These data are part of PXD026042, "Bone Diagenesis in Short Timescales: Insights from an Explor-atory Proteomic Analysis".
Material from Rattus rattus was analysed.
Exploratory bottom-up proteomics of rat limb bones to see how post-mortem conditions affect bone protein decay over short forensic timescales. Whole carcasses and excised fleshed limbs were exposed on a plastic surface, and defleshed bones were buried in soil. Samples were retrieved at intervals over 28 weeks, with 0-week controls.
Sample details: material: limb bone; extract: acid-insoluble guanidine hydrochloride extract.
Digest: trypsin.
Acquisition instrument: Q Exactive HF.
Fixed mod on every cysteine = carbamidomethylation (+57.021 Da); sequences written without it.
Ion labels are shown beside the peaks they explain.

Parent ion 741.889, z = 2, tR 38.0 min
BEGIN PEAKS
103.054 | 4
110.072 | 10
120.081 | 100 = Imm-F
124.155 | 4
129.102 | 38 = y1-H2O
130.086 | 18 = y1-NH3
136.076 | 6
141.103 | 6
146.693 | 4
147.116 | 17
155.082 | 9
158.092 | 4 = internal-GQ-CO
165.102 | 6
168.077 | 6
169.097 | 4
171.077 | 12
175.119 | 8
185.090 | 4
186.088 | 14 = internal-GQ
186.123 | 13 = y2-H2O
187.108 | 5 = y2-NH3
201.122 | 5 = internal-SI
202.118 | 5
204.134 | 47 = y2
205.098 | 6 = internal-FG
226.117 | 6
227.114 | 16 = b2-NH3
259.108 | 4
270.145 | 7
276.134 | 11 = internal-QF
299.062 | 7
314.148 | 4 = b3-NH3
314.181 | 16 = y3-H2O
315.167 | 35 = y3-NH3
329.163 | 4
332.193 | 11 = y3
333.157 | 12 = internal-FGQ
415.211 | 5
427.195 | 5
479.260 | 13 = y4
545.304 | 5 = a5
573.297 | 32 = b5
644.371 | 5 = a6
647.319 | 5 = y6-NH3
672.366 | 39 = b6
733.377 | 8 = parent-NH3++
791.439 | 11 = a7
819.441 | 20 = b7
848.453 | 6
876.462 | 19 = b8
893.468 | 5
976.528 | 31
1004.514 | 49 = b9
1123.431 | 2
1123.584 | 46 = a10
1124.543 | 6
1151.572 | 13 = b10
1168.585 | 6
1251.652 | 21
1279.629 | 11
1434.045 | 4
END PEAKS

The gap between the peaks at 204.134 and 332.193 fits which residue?
It works out to 128.059, which fits glutamine (Q) (residue mass 128.059).

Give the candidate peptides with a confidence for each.
SRSIEVFGQFQGK
How sure: 99%

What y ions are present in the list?
y2, y3 and y4.